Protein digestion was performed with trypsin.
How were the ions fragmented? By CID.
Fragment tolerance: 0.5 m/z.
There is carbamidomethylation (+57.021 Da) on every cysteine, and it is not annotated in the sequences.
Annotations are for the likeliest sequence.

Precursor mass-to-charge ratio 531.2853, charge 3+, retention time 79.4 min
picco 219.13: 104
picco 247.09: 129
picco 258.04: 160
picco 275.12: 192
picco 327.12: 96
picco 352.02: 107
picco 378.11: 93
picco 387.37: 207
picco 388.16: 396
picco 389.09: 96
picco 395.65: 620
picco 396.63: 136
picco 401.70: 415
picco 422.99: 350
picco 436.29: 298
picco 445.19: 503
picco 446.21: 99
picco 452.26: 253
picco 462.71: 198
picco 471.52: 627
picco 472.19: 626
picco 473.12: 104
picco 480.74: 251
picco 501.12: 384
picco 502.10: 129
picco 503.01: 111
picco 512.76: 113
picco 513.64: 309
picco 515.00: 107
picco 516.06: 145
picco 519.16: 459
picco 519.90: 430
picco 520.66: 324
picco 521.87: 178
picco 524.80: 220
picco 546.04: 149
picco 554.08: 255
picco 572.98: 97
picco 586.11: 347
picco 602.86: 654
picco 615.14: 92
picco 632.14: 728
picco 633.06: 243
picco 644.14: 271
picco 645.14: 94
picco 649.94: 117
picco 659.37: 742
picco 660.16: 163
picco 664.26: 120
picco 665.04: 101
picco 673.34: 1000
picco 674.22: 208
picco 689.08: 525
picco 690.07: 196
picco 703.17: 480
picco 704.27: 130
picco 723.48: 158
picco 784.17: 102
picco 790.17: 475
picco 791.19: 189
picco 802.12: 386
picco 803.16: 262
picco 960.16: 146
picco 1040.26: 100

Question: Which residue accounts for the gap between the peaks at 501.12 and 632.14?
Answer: Peak-to-peak difference 131.02; matches methionine (M), residue mass 131.04.

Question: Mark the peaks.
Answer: 388.16 (y3), 501.12 (y4), 632.14 (y5), 703.17 (y6), 352.02 (y6++), 790.17 (y7), 395.65 (y7++), 452.26 (y8++), 673.34 (y12++), 689.08 (b6), 802.12 (b7), 401.70 (b7++), 445.19 (b8++), 960.16 (b9), 480.74 (b9++), 546.04 (b10++), 602.86 (b11++), 659.37 (b12++), 723.48 (b13++), 615.14 (y5-NH3), 664.26 (y12-H2O++), 784.17 (b7-H2O), 471.52 (b9-H2O++), 389.09 (y3 M+1), 502.10 (y4 M+1), 633.06 (y5 M+1), 690.07 (b6 M+1), 704.27 (y6 M+1), 791.19 (y7 M+1)

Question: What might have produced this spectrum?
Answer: VFSPEEISAMILQK (firm, 99%)

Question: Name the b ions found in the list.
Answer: b6, b7, b8, b9, b10, b11, b12 and b13.